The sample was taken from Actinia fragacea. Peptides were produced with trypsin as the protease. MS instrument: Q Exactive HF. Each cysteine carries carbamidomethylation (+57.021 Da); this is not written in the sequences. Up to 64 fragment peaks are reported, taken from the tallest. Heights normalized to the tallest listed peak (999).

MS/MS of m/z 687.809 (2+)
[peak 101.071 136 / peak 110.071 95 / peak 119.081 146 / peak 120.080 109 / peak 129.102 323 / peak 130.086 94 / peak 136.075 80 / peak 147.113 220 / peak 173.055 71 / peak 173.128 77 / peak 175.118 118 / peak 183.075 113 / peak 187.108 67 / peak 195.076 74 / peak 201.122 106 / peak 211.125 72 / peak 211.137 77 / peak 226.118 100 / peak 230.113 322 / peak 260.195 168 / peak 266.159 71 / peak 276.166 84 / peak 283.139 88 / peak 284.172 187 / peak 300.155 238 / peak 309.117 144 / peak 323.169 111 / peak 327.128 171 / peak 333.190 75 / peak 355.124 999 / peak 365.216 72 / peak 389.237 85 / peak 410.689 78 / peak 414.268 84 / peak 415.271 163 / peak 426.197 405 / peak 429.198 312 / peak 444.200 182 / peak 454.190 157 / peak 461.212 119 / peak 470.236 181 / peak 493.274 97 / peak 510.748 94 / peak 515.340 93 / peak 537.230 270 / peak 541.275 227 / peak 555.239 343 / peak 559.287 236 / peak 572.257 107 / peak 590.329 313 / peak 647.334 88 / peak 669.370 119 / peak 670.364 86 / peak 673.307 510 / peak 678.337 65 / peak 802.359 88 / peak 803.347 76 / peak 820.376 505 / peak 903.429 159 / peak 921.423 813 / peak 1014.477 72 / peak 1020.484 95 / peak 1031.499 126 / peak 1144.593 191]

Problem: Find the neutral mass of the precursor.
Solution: 1373.603 Da, obtained as 2 × (m/z − 1.00728).

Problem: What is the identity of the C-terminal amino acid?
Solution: It is lysine (K).

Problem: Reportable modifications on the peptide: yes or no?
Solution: Reportable modification: yes; cyclisation to pyroglutamate on the N-terminus.

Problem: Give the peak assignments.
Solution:
ion	m/z
y1 +K	147.113
y2 +H	284.172
y3 +C	444.200
y4 +Q	572.257
y5 +T	673.307
y6 +F	820.376
y6²⁺	410.689
y7 +T	921.423
y7²⁺	461.212
y8 +V	1020.484
y8²⁺	510.748
b2 +(pyro)-QA	183.075
b4 +GD	355.124
b5 +V	454.190
b6 +T	555.239
b8 +FT	803.347
y1-H2O	129.102
y1-NH3	130.086
y2-H2O	266.159
y6-H2O	802.359
b6-H2O	537.230
a4	327.128
a5	426.197
int(GD)	173.055
int(VT-CO)	173.128
int(VT)	201.122
int(TQ)	230.113
imm(Q)	101.071
imm(H)	110.071
imm(F)	120.080

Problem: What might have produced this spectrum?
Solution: (pyro)-QAGDVTFTQCHK 99%